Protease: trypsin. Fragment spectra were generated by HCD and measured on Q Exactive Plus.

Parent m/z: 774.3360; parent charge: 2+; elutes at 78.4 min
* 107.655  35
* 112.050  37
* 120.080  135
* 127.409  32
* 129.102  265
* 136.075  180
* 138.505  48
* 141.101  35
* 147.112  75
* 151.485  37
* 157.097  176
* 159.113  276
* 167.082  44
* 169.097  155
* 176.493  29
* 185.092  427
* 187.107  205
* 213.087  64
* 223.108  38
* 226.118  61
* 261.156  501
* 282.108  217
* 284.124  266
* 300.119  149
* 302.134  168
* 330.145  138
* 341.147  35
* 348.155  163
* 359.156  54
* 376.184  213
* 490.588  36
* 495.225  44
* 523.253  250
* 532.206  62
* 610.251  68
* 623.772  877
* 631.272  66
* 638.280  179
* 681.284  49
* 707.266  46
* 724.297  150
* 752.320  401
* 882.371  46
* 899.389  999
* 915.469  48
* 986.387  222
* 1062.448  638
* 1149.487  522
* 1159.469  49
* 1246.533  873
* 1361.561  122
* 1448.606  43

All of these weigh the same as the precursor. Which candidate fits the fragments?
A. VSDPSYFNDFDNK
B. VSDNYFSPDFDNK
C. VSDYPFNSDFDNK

VSDPSYFNDFDNK, candidate A.

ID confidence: confident, 99%
Assigned peaks: 899.389 y7, 623.772 y10^2+, 1246.533 y10, 1062.448 y8, 1149.487 y9, 261.156 y2, 185.092 int PS, 752.320 y6, 159.113 a2, 284.124 b3-H2O, 129.102 y1-H2O, 523.253 y4, 282.108 int SDP-H2O, 376.184 y3, 187.107 b2, 136.075 immonium Y, 638.280 y5, 157.097 int PS-CO, 302.134 b3, 348.155 int PSY, 169.097 b2-H2O, 724.297 int PSYFND, 300.119 int SDP, 330.145 int PSY-H2O, 120.080 immonium F, 1361.561 y11, 147.112 y1, 631.272 b6-H2O, 213.087 int DP, 359.156 y3-NH3, 681.284 y11^2+, 882.371 y7-NH3, 167.082 int PS-H2O, 495.225 int PSYF, 1448.606 y12